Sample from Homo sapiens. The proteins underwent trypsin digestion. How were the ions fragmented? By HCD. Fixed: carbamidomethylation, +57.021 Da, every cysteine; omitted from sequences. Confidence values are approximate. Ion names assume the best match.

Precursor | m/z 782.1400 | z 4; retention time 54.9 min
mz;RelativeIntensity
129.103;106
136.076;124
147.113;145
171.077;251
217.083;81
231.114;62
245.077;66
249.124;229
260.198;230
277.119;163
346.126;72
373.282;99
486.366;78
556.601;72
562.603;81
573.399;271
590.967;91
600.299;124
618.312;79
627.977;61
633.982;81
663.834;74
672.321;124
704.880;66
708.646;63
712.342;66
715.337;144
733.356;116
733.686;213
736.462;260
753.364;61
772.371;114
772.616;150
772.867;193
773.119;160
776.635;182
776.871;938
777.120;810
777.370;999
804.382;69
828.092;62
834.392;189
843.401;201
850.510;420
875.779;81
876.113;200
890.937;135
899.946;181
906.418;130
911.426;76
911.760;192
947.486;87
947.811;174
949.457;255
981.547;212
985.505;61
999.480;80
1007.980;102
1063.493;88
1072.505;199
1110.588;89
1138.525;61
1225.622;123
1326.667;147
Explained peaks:
* 129.103 = y1-H2O
* 136.076 = imm(Y)
* 147.113 = y1
* 260.198 = y2
* 346.126 = internal TDE
* 373.282 = y3
* 486.366 = y4
* 573.399 = y5
* 663.834 = y11²⁺
* 736.462 = y6
* 850.510 = y7
* 981.547 = y8
* 1110.588 = y9
* 1138.525 = b19²⁺
* 1225.622 = y10
* 1326.667 = y11
Sequence: [+42.0106]-EFIANHPDYKQDSVITDEMNYSLILK - 60%; or EFIANHPDYK[+42.0106]QDSVITDEMNYSLILK - 30%
The site of the modification is ambiguous.
Source protein: Glutamate--cysteine ligase catalytic subunit (GCLC, P48506); Protein positions: 579-604